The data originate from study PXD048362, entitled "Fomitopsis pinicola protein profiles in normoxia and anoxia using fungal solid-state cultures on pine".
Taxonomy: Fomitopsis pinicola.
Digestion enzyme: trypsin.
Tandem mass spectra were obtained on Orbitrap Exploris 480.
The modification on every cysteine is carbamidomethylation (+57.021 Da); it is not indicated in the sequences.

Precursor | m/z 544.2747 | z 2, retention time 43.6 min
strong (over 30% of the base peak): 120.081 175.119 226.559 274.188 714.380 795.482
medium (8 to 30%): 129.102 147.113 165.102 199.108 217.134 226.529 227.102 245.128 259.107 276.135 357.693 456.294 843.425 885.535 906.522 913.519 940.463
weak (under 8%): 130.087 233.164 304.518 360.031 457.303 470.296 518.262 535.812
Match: FPEPVEDVR [99%]
Chemical formula: C49H74N12O16 | Calculated monoisotopic mass: 1086.5346 Da | Precursor mass error: +0.3 ppm | Share of listed intensity explained: 57% | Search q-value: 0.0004 | Measured neutral mass: 1086.535 Da | Residues the ladder does not order: P4-V5, E6-D7
Assigned peaks: y1 = 175.119 | y2 = 274.188 | y4 = 518.262 | y6 = 714.380 | y6 2+ = 357.693 | y7 = 843.425 | y8 = 940.463 | b2 = 245.128 | a2 = 217.134 | PE-CO internal = 199.108 | PE internal = 227.102 | Imm-F = 120.081